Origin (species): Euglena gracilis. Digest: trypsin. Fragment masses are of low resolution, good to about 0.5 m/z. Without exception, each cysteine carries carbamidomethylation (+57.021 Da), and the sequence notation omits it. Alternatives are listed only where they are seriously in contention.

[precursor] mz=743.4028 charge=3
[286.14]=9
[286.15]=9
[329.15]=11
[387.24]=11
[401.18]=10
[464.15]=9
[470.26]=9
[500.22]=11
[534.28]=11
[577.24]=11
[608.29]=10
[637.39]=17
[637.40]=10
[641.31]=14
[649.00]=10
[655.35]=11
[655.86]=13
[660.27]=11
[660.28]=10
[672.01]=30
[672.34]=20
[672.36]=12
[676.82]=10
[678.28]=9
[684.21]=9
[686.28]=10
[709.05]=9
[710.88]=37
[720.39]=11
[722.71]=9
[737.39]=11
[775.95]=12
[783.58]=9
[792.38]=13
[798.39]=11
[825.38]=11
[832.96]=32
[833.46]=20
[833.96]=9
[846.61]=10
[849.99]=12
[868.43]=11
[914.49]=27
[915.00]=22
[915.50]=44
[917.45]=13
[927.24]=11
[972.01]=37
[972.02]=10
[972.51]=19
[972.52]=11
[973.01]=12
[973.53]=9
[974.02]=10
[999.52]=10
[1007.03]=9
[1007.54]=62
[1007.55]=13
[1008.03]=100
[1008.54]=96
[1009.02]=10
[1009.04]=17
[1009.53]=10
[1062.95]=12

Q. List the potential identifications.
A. TLADYNIQK[GG]ESTLHLVLR
Reliability: almost certain

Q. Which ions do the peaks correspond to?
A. 1008.03 [y16++], 972.01 [y15++], 832.96 [y13++], 914.49 [y14++], 637.39 [y5], 775.95 [y12++], 534.28 [y9++], 660.27 [b6-H2O], 387.24 [y3], 500.22 [y4], 655.35 [y10++], 401.18 [b4], 678.28 [b6], 286.15 [b3]

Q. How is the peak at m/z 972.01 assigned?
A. m/z 972.01: y15++, the last 15 residues (DYNIQKESTLHLVLR), charge 2+.

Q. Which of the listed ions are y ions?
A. y3, y4, y5, y9, y10, y12, y13, y14, y15 and y16.

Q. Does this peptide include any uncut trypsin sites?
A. It has none.